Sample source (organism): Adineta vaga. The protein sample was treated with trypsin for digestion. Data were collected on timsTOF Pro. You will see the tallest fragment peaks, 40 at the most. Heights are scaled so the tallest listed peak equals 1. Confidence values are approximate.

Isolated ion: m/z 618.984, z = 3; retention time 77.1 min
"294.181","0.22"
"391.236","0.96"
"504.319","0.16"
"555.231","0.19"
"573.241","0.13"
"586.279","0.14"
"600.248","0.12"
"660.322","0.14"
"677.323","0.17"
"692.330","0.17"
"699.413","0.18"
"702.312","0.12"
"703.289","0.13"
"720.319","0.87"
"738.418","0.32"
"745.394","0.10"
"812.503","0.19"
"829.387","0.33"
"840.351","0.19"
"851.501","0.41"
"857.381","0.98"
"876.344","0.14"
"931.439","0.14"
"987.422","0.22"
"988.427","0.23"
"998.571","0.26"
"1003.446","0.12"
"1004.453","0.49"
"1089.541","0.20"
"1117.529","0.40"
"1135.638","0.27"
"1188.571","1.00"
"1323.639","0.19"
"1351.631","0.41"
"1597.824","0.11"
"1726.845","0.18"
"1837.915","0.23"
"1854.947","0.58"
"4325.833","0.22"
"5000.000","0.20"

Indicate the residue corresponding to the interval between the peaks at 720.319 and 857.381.
The difference is 137.062, which corresponds to histidine (H), residue mass 137.059.

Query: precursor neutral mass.
The value is 1853.930 Da, the product of (m/z − 1.00728) and 3.

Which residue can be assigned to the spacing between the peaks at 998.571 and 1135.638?
The difference is 137.067, which corresponds to histidine (H), residue mass 137.059.

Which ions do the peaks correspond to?
y2 294.181
y3 391.236
y4 504.319
b10-NH3^2+ 586.279
a6 692.330
b6-H2O 702.312
b6-NH3 703.289
b6 720.319
y6 738.418
a7 829.387
b7-NH3 840.351
y7 851.501
b7 857.381
b8-NH3 987.422
b8-NH3 iso1 988.427
y8 998.571
b8 1004.453
a9 1089.541
b9 1117.529
y9 1135.638
b10 1188.571
a11 1323.639
b11 1351.631
y13 1597.824
y14 1726.845
precursor 1854.947

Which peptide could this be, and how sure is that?
KEEDAFHFIAYIPFK (prob. 99%)